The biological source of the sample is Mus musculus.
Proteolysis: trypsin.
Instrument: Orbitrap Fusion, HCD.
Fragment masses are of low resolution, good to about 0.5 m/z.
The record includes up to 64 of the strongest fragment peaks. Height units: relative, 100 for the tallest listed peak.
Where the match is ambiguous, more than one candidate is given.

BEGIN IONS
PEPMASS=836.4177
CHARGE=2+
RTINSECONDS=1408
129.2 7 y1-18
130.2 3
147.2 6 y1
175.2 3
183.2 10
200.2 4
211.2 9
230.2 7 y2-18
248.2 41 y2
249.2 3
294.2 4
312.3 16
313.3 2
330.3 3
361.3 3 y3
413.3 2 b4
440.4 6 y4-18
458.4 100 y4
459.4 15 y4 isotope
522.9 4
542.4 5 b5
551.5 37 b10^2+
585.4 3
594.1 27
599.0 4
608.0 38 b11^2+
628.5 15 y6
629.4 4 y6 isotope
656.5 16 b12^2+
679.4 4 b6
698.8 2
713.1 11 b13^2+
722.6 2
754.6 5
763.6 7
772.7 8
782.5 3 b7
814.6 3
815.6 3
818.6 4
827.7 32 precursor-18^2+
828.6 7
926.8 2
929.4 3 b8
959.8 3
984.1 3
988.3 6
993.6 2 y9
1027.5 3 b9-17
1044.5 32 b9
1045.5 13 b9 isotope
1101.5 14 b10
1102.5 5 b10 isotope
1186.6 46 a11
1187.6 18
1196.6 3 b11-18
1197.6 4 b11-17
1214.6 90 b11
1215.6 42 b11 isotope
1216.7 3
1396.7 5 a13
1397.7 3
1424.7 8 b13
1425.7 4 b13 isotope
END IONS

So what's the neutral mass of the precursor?
Computed: 1670.821 Da. Method: (m/z − 1.00728) × 2.

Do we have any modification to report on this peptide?
Nope.

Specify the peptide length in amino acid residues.
15 residues long.

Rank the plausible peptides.
AANREHCFDGIPITK (99%)

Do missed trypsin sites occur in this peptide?
1 missed: after R4.

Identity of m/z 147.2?
That's y1 at m/z 147.2, in other words the last residue (K), charge 1+.

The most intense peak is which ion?
What appears at m/z 458.4 is y4, namely the last 4 residues (PITK), charge 1+.

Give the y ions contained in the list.
y1, y2, y3, y4, y6 and y9.